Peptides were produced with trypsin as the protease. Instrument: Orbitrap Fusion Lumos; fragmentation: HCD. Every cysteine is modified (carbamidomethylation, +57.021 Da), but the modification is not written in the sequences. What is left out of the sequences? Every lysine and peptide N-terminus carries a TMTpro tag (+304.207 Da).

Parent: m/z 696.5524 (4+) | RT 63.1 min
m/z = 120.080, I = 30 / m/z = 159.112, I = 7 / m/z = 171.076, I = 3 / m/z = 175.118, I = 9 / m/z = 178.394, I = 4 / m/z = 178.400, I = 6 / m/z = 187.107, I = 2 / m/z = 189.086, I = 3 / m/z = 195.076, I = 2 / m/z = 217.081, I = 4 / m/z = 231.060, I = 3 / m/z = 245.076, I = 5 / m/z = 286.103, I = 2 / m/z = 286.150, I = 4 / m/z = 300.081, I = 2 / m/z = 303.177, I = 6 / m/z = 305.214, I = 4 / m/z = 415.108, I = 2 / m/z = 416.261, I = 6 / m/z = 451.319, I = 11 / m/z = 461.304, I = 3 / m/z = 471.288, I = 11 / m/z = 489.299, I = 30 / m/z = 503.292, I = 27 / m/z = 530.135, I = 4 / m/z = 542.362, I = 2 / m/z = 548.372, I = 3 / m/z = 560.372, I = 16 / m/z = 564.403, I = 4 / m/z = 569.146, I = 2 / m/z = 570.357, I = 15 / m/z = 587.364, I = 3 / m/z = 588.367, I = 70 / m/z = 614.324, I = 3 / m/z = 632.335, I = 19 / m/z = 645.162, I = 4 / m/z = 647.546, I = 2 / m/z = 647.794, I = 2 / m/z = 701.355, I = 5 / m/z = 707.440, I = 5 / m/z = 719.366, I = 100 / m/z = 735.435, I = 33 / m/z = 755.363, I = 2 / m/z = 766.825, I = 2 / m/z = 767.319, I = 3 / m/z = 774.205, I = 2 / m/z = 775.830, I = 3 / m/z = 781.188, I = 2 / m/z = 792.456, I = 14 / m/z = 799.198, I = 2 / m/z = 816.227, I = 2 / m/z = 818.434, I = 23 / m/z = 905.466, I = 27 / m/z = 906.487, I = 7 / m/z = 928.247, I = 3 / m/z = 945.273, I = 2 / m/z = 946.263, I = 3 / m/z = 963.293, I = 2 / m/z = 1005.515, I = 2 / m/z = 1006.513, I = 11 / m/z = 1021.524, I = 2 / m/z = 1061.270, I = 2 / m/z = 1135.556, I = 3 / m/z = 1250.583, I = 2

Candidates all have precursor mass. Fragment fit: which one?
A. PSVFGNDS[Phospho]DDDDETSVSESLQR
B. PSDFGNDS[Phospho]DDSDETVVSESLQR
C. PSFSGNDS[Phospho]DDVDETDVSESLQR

The answer is PSVFGNDS[Phospho]DDDDETSVSESLQR, option A.

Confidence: almost certain, 99%
Peak identities:
* 120.080 = imm(F)
* 159.112 = internal SV-CO
* 171.076 = internal TS-H2O
* 175.118 = y1+
* 187.107 = internal SV
* 189.086 = internal TS
* 217.081 = internal SE
* 231.060 = internal DD
* 245.076 = internal DE
* 286.150 = y2-NH3+
* 303.177 = y2+
* 305.214 = cleaved tag
* 416.261 = y3+
* 461.304 = a2+
* 471.288 = b2-H2O+
* 489.299 = b2+
* 503.292 = y4+
* 560.372 = a3+
* 570.357 = b3-H2O+
* 588.367 = b3+
* 614.324 = y5-H2O+
* 632.335 = y5+
* 701.355 = y6-H2O+
* 707.440 = a4+
* 719.366 = y6+
* 735.435 = b4+
* 792.456 = b5+
* 818.434 = y7+
* 905.466 = y8+
* 1006.513 = y9+
* 1021.524 = b7+
* 1135.556 = y10+
* 1250.583 = y11+